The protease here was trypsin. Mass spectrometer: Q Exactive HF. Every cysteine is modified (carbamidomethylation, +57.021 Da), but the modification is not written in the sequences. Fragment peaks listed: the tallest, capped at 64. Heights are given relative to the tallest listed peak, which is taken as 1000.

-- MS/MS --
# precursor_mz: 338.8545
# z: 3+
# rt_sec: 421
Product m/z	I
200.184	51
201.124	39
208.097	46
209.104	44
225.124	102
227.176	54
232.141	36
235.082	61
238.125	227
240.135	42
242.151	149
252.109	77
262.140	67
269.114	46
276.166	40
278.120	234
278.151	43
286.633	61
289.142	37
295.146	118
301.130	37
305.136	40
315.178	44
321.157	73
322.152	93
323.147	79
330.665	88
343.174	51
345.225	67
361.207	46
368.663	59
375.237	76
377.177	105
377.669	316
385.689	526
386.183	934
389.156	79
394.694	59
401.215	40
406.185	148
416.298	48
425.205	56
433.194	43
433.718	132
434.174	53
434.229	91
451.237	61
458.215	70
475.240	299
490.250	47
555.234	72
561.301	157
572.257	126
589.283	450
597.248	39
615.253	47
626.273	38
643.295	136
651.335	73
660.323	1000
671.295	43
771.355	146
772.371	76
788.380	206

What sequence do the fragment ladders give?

The precursor's neutral mass is 1013.542 Da, given m/z 338.8545 and charge 3+.

y ions in order from the C-terminus, measured from water plus a proton (19.018):
y? 475.240: +456.222 = a stretch of undetermined residues
y? 589.283: +114.043 = N
y? 660.323: +71.040 = A
y? 788.380: +128.057 = Q
The gap from the last y ion to the whole peptide (MH+) is 226.17, which corresponds to perhaps L/I + L/I

Together the steps give <226.17>QAN<456.222>, with each open stretch written as its mass.

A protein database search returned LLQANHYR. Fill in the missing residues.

226.17: LL, 226.168 by calculation
456.222: HYR, 456.223 by calculation
The whole peptide comes to 1013.541 Da, against 1013.542 measured.

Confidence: very strong, 99%
Annotation: b2 = 227.176, y3++ = 238.125, int(LQ) = 242.151, int(NH) = 252.109, y4-NH3++ = 286.633, y4++ = 295.146, int(HY) = 301.130, y2-NH3 = 321.157, y5-NH3++ = 322.152, int(ANH) = 323.147, y5++ = 330.665, y6-NH3++ = 386.183, y6++ = 394.694, y7++ = 451.237, y3-NH3 = 458.215, y3 = 475.240, y4-NH3 = 572.257, y4 = 589.283, y5-NH3 = 643.295, y5 = 660.323, y6-NH3 = 771.355, y6 = 788.380